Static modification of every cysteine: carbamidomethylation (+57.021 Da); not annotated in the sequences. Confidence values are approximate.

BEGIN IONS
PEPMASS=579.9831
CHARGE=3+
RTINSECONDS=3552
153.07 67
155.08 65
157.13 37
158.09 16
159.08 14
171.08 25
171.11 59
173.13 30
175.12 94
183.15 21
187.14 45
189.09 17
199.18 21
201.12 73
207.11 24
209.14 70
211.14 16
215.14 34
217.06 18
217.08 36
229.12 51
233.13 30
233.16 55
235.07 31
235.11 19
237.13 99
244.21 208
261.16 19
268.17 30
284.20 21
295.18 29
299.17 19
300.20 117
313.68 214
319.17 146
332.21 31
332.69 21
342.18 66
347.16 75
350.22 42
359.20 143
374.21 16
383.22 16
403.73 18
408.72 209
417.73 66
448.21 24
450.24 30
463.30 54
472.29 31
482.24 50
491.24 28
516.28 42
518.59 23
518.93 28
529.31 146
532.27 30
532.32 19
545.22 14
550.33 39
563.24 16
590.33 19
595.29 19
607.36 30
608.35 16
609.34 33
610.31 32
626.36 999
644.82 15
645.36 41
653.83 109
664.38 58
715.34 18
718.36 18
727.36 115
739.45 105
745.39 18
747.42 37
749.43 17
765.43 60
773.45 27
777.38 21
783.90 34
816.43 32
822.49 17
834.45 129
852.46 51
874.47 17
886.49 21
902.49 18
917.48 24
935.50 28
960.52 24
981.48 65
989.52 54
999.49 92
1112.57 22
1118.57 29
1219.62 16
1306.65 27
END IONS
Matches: {"HVLLSGGTSM(+15.99)LPGLPSR": 0.99}
Modified residues: oxidation on M10; Calculated mass: 1736.9243 Da; Error: +1.8 ppm; Bond coverage: 14 of 16; Source protein: Actin-related protein 2 (EHI_111050, C4M5I6)
Fragment ions: 175.12 y1, 359.20 y3, 472.29 y4, 529.31 y5, 626.36 y6, 313.68 y6++, 739.45 y7, 886.49 y8, 237.13 b2, 350.22 b3, 463.30 b4, 550.33 b5, 607.36 b6, 664.38 b7, 332.69 b7++, 765.43 b8, 383.22 b8++, 852.46 b9, 999.49 b10, 1112.57 b11, 158.09 y1-NH3, 342.18 y3-NH3, 608.35 y6-H2O, 609.34 y6-NH3, 822.49 y8-CH4SO, 332.21 b3-H2O, 532.32 b5-H2O, 295.18 b6-H2O++, 747.42 b8-H2O, 374.21 b8-H2O++, 834.45 b9-H2O, 417.73 b9-H2O++, 935.50 b10-CH4SO, 981.48 b10-H2O, 491.24 b10-H2O++, 209.14 a2, 155.08 int. PG, 159.08 int. GT, 171.08 int. TS-H2O, 171.11 int. GL, 173.13 int. LS-CO, 183.15 int. LP-CO, 189.09 int. TS, 201.12 int. LS, 211.14 int. LP, 217.06 int. SM(+15.99)-H2O, 235.07 int. SM(+15.99), 268.17 int. LPG

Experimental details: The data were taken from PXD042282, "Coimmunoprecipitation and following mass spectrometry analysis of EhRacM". The sample comes from Entamoeba histolytica HM-1:IMSS. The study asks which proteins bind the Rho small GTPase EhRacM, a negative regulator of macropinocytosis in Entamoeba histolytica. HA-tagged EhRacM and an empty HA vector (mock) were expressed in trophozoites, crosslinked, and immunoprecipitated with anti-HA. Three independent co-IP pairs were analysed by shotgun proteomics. Cleavage enzyme: trypsin. Spectra were acquired on Orbitrap Fusion Lumos.